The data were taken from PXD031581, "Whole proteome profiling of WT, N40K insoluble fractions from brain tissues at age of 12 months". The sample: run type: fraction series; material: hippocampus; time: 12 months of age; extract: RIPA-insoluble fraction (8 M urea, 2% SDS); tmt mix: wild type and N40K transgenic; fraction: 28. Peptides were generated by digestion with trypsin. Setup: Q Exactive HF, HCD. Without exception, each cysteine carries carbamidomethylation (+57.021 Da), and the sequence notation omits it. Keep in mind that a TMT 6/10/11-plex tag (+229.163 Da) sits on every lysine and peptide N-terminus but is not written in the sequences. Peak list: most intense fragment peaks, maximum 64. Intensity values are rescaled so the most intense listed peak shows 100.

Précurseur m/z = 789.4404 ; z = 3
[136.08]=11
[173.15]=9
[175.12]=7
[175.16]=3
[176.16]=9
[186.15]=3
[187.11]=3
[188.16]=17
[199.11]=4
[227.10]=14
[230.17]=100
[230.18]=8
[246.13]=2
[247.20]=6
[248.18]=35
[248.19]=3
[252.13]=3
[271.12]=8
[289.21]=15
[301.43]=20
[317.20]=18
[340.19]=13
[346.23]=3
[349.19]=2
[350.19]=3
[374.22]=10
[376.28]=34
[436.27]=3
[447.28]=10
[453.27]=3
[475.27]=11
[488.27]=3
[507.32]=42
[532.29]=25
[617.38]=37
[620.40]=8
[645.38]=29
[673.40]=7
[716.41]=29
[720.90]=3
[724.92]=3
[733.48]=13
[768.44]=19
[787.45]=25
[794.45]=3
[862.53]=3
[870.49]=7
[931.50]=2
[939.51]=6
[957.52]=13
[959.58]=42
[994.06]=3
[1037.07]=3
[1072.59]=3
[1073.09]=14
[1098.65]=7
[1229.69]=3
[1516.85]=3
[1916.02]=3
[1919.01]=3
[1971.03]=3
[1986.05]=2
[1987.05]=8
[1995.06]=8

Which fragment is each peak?
376.28 is y1; 507.32 is y2; 620.40 is y3; 733.48 is y4; 862.53 is y5; 959.58 is y6; 673.40 is y9++; 317.20 is b1; 374.22 is b2; 475.27 is b3; 532.29 is b4; 645.38 is b5; 716.41 is b6; 787.45 is b7; 1098.65 is y7-NH3; 1229.69 is y8-NH3; 870.49 is b8-CH4SO; 957.52 is b9-CH4SO; 289.21 is a1; 346.23 is a2; 447.28 is a3; 617.38 is a5; 187.11 is int SV; 199.11 is int PE-CO; 227.10 is int PE; 340.19 is int PEL; 453.27 is int PELI; 230.17 is tag ion

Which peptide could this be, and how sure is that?
* SGTGIAAM(+15.99)SVMRPELIMK - good

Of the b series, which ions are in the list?
b1, b2, b3, b4, b5, b6 and b7.